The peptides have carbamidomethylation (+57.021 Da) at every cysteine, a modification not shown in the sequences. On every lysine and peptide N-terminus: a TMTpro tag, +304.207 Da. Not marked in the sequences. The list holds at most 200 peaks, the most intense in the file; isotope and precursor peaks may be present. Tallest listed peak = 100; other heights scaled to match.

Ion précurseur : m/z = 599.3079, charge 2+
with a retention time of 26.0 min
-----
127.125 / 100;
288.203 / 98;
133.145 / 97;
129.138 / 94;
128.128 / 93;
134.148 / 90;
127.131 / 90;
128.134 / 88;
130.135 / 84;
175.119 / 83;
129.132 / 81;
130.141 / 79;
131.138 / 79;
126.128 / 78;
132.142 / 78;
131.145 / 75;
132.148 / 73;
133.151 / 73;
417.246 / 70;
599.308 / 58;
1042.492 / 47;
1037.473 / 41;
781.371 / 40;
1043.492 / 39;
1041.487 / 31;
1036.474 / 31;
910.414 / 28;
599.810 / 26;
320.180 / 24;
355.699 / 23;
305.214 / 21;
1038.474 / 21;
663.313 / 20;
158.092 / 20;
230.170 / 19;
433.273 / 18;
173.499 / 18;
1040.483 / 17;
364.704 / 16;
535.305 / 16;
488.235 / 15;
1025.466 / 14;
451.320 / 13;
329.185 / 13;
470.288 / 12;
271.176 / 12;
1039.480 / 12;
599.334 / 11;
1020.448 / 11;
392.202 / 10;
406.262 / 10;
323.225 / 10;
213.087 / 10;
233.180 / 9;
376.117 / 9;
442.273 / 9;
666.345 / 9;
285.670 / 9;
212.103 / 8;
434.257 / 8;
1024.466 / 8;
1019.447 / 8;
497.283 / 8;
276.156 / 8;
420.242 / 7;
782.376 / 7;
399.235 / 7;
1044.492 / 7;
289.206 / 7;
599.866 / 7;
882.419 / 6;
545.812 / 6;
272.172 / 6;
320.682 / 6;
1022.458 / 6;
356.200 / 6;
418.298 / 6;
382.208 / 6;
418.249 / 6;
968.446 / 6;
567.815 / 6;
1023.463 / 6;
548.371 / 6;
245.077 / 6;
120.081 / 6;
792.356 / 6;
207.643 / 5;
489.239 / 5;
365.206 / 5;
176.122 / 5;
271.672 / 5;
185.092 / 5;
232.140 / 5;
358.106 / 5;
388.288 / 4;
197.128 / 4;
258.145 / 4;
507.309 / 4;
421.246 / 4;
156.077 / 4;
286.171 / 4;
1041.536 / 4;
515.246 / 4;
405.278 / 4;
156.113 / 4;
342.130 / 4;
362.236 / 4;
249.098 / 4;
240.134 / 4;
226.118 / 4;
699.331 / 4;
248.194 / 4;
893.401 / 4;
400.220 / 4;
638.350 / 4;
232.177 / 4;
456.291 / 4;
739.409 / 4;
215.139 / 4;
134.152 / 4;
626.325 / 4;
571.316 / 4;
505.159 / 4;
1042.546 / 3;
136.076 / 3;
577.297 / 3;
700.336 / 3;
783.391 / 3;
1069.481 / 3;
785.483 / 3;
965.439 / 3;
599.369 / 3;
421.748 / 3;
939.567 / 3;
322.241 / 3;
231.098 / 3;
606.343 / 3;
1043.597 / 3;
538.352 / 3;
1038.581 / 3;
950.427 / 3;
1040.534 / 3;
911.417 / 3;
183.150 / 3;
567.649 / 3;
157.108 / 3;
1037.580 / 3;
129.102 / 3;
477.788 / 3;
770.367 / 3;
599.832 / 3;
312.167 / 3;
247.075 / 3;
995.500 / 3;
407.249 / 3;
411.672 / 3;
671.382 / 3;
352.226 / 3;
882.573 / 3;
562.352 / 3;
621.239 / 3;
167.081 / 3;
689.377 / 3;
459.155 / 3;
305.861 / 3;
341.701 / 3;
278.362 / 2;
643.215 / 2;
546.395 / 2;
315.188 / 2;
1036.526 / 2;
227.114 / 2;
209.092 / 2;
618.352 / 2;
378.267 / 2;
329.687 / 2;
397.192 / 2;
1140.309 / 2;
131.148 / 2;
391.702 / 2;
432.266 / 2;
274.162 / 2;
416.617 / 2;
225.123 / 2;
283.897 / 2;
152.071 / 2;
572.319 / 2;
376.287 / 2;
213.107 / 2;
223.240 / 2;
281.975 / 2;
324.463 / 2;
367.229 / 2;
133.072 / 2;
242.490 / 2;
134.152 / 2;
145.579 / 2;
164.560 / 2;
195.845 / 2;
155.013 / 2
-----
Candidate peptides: {"TEMDEIR": 0.95}
Formula: C43[13C]7H85N11[15N]2O18S; Calculated mass: 1196.6032 Da; Precursor mass error: -1.6 ppm; Intensity explained: 67%; Bond coverage: 6 of 6; Neutral mass: 1196.601 Da; Order taken from the database: none
Interpreted peaks: 126.128 tag reporter, 127.125 tag reporter, 127.131 tag reporter, 128.128 tag reporter, 128.134 tag reporter, 129.132 tag reporter, 129.138 tag reporter, 130.135 tag reporter, 130.141 tag reporter, 131.138 tag reporter, 131.145 tag reporter, 131.148 tag reporter, 132.142 tag reporter, 132.148 tag reporter, 133.145 tag reporter, 133.151 tag reporter, 134.148 tag reporter, 134.152 tag reporter, 134.152 tag reporter, 157.108 y1-H2O, 158.092 y1-NH3, 175.119 y1, 176.122 y1 isotope, 271.176 y2-NH3, 288.203 y2, 289.206 y2 isotope, 305.214 tag ion, 358.106 int. EMD-H2O, 376.117 int. EMD, 378.267 a1, 399.235 y3-H2O, 400.220 y3-NH3, 406.262 b1, 417.246 y3, 418.249 y3 isotope, 505.159 int. EMDE, 507.309 a2, 515.246 y4-NH3, 535.305 b2, 599.308 prec++, 599.810 prec++ isotope, 638.350 a3, 663.313 y5, 666.345 b3, 781.371 b4, 782.376 b4 isotope, 792.356 y6, 882.419 a5, 910.414 b5, 911.417 b5 isotope

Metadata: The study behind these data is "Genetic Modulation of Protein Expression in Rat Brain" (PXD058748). The sample comes from Rattus norvegicus. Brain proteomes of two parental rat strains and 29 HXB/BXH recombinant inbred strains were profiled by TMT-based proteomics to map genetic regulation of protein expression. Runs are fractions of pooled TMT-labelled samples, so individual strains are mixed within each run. Sample conditions: material: whole brain. The digesting enzyme was trypsin. Tandem mass spectra were obtained on Orbitrap Fusion by means of HCD fragmentation.